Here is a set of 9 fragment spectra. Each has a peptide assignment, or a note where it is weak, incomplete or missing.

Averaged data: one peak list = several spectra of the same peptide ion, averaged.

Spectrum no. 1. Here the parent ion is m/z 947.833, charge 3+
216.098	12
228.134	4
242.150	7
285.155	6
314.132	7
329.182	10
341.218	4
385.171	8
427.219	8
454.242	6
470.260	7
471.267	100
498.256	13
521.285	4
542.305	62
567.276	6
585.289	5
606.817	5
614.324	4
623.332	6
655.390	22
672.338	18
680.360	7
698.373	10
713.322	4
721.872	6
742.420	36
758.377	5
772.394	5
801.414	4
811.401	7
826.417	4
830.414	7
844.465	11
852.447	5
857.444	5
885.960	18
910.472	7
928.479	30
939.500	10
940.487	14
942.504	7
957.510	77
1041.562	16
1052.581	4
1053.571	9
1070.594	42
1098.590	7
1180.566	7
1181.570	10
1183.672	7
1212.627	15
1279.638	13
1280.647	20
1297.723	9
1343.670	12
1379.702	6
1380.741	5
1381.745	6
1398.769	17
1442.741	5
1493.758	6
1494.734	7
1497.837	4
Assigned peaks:
ion	m/z
y4	471.267
y5	542.305
y6	655.390
y7	742.420
y9	957.510
y10	1070.594
y11	1183.672
b4	385.171
b5	498.256
b6	585.289
b7	698.373
b9	928.479
b10	1041.562
b11	1098.590
b12	1212.627
b13	1343.670
b14	1442.741
y4-NH3	454.242
y9-H2O	939.500
y9-NH3	940.487
y10-H2O	1052.581
y10-NH3	1053.571
y13-H2O	1381.745
b6-H2O	567.276
b7-H2O	680.360
b8-H2O	811.401
b9-H2O	910.472
a3	242.150
a5	470.260
internal-NT	216.098
internal-IN	228.134
internal-LGN	285.155
internal-PTD	314.132
internal-INT	329.182
internal-LIN	341.218
internal-PTDL	427.219
Likeliest peptide: APTDLSLMVLGNMVTN[Deamidated]LINTSIAPAQR, 0.85; alternatively APTDLSLMVLGN[Deamidated]MVTNLINTSIAPAQR, 0.10
These differ only in where the modification sits.
Explained intensity: 73%

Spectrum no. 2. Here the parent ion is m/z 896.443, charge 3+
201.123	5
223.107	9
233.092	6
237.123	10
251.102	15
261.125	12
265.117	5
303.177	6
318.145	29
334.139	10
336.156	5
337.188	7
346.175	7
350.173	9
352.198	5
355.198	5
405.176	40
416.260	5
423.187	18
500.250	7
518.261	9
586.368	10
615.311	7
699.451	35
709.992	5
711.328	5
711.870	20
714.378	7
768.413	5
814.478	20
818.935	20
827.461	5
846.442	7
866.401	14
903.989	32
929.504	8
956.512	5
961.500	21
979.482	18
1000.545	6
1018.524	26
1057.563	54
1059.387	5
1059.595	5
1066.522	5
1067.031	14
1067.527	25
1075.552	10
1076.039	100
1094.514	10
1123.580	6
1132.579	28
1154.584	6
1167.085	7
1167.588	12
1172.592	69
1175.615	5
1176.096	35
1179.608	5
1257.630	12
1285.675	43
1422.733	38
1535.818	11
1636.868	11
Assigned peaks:
ion	m/z
y2	303.177
y3	416.260
y5	586.368
y6	699.451
y7	814.478
y8	929.504
y9	1000.545
y10	1057.563
y11	1172.592
y12	1285.675
y13	1422.733
y13++	711.870
y14	1535.818
y14++	768.413
y15	1636.868
y15++	818.935
y17++	903.989
y18++	961.500
b3	336.156
b4	423.187
y11-H2O	1154.584
y20-H2O++	1067.527
y22-H2O++	1167.588
b3-H2O	318.145
b4-H2O	405.176
b5-H2O	518.261
internal-SI	201.123
internal-YS-CO	223.107
internal-YS-H2O	233.092
internal-TY-CO	237.123
internal-YS	251.102
internal-TY	265.117
internal-TLH	352.198
Likeliest peptide: ATYSIN[Deamidated]N[Deamidated]DGITLHLN[Deamidated]GADDLGLIQR, 0.99
Explained intensity: 60%

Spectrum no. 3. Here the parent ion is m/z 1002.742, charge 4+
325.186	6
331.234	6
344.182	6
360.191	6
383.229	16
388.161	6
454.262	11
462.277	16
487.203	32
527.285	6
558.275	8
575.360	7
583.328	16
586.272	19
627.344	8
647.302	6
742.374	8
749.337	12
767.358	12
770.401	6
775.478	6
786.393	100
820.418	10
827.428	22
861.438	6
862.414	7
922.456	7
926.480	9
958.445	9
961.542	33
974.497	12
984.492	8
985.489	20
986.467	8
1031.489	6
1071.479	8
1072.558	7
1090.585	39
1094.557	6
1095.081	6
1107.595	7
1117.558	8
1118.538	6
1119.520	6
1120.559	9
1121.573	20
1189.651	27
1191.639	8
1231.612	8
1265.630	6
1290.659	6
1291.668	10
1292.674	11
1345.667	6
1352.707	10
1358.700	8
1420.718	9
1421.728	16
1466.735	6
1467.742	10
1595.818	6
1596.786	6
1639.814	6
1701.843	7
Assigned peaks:
ion	m/z
y3	331.234
y4	462.277
y5	575.360
y7	775.478
y9	961.542
y10	1090.585
y11	1189.651
y12	1352.707
y13	1467.742
y15	1701.843
b4	487.203
b5	586.272
b6	749.337
b7	862.414
y14-H2O	1596.786
y26-NH3++	1421.728
a5	558.275
internal-PNI	325.186
Likeliest peptide: DIEEVYLN[Deamidated]GDLEHGAPNILNVSFN[Deamidated]YVEGESLIMALK, 0.40; alternatively DIEEVYLNGDLEHGAPN[Deamidated]ILNVSFN[Deamidated]YVEGESLIMALK, 0.15; alternatively DIEEVYLNGDLEHGAPNILN[Deamidated]VSFN[Deamidated]YVEGESLIMALK, 0.10; alternatively DIEEVYLN[Deamidated]GDLEHGAPNILN[Deamidated]VSFNYVEGESLIMALK, 0.10; alternatively something else, 0.25
These differ only in where the modification sits.

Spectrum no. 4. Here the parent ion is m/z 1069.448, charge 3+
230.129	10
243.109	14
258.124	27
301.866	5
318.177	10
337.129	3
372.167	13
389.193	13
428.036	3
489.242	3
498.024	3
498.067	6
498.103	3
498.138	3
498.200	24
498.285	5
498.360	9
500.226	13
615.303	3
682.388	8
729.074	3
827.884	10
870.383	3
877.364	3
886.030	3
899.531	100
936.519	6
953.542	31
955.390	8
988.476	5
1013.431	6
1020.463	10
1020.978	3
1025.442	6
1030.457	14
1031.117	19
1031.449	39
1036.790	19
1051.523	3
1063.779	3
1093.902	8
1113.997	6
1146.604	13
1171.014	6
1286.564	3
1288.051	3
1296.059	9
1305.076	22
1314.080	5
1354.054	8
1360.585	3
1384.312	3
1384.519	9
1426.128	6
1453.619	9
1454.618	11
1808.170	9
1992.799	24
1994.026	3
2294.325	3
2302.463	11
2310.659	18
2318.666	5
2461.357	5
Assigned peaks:
ion	m/z
y3	318.177
y5	489.242
y9	877.364
y11	1031.449
y26++	1354.054
b2	258.124
b3	372.167
b4	500.226
b13	1453.619
y11-H2O	1013.431
y22-H3PO4++	1113.997
y23-H3PO4++	1171.014
y26-H3PO4++	1305.076
y28-H3PO4++	1426.128
a2	230.129
precursor-H3PO4+++	1036.790
precursor-NH3+++	1063.779
internal-WGS[Phospho]S	498.138
b13 isotope	1454.618
Likeliest peptide: AWNQPGNNGQDRDPWGS[Phospho]SKPGGN[Deamidated]SEGNGNK, 0.50; alternatively AWNQPGNNGQDRDPWGS[Phospho]SKPGGNSEGN[Deamidated]GNK, 0.35; alternatively something else, 0.15
These differ only in where the modification sits.

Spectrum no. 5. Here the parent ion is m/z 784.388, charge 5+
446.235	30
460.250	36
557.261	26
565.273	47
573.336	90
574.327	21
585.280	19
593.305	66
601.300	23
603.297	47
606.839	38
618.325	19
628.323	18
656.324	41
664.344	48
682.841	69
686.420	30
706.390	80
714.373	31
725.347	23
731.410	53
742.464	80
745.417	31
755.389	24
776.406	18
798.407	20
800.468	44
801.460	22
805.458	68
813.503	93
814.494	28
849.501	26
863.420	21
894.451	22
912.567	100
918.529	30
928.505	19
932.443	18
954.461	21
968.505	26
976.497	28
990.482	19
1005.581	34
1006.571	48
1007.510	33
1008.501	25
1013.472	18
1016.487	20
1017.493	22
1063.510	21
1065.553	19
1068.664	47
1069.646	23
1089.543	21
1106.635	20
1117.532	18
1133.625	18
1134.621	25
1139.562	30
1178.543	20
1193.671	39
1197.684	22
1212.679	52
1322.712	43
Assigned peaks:
ion	m/z
y4	460.250
y5	573.336
y6	686.420
y7	800.468
y8	928.505
b5	618.325
b6	731.410
b16++	990.482
b5-NH3	601.300
b6-NH3	714.373
y7 isotope	801.460
Likeliest peptide: DKLFNLPFNMN[Deamidated]TFHQMWGVKDPQEAQNIINAQK, 0.70; alternatively DKLFNLPFN[Deamidated]MNTFHQMWGVKDPQEAQNIINAQK, 0.20
These differ only in where the modification sits.

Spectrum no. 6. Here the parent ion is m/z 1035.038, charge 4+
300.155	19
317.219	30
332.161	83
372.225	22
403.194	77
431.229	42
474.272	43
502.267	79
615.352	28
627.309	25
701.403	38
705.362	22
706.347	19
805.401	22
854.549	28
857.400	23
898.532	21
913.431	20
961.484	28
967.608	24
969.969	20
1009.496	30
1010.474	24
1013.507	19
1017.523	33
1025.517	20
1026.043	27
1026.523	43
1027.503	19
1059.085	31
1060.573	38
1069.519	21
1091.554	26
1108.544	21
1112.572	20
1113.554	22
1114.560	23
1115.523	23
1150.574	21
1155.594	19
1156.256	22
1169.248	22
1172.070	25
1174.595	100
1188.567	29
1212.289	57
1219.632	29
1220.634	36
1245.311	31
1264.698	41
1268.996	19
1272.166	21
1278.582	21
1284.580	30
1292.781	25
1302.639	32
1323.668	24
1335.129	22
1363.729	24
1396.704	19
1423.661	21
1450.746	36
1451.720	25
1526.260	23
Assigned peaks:
ion	m/z
y3	317.219
y8	854.549
y9	967.608
y12	1292.781
y22++	1272.166
y35+++	1323.668
b3	332.161
b4	403.194
b5	502.267
b6	615.352
y21-H2O++	1219.632
a5	474.272
internal-IGE	300.155
internal-PYAV	431.229
Likeliest peptide: APYAVIGEATEELHLSLHDRHFDN[Deamidated]QPIDLPLDVLLGK, 0.90
Explained intensity: 29%

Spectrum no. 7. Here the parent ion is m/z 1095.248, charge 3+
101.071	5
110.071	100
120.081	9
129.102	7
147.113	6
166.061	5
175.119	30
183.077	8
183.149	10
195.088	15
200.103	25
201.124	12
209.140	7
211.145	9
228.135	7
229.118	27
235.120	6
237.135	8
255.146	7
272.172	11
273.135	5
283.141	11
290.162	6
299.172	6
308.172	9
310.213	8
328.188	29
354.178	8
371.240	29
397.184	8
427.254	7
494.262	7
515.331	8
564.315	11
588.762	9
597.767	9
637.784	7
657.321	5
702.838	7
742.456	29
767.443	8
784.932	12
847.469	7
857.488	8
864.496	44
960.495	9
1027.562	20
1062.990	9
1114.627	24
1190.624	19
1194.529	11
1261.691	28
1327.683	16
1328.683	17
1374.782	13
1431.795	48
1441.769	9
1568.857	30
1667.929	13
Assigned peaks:
ion	m/z
y1	175.119
y5	515.331
y7	742.456
y8	857.488
y11	1114.627
y12	1261.691
y13	1374.782
y14	1431.795
y15	1568.857
y15++	784.932
y16	1667.929
b2	200.103
b11	1194.529
b11++	597.767
b13++	702.838
b2-NH3	183.077
b3-H2O	283.141
b4-H2O	354.178
b11-H2O++	588.762
b12-NH3++	637.784
internal-PI-CO	183.149
internal-HG	195.088
internal-SL	201.124
internal-VH-CO	209.140
internal-PI	211.145
internal-NL	228.135
internal-LD	229.118
internal-VH	237.135
internal-HGL	308.172
internal-PIV	310.213
immonium Q	101.071
immonium H	110.071
immonium F	120.081
Likeliest peptide: AQTAQNQHNNSPIVLVHGLFGSLDNLGVLAR, 0.90
Explained intensity: 64%

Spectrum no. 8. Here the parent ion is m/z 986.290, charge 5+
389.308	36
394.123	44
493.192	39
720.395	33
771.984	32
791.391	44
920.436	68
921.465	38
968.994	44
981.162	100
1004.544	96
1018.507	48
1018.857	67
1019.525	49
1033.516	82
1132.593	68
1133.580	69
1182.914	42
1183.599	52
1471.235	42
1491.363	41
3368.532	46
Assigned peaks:
ion	m/z
y8	1004.544
b7	791.391
b8	920.436
b9	1033.516
b10	1132.593
internal-N[Deamidated]DY	394.123
internal-N[Deamidated]DYV	493.192
b10 isotope	1133.580
Likeliest peptide: DKYGLDVELVTFN[Deamidated]DYVLPN[Deamidated]EALSKGDIDAN[Deamidated]AFQHKPYLDQQLK, 0.60; alternatively something else, 0.40

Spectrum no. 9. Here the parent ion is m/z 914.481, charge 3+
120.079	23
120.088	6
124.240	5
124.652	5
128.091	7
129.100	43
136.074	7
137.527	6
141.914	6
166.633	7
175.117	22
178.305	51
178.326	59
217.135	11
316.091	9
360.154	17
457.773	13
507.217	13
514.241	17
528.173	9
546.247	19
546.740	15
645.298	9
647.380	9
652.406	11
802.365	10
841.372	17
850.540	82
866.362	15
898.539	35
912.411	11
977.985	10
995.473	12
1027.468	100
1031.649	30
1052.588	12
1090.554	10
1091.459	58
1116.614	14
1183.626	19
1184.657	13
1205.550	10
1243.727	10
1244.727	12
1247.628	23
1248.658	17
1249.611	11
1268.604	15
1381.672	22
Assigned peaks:
ion	m/z
y1	175.117
y5	647.380
y8++	457.773
y10	1116.614
y11	1247.628
b6	652.406
b12	1268.604
b13	1381.672
y8-CH4SO	850.540
y10-CH4SO	1052.588
y11-CH4SO	1183.626
y23-NH3++	1248.658
Likeliest peptide: DLKPVVEM[Oxidation]GPDALIMSDPGLIM[Oxidation]LVR, 0.80; alternatively DLKPVVEM[Oxidation]GPDALIM[Oxidation]SDPGLIMLVR, 0.05
These differ only in where the modification sits.

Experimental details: Species of origin: Escherichia coli. MS/MS fragmentation: HCD.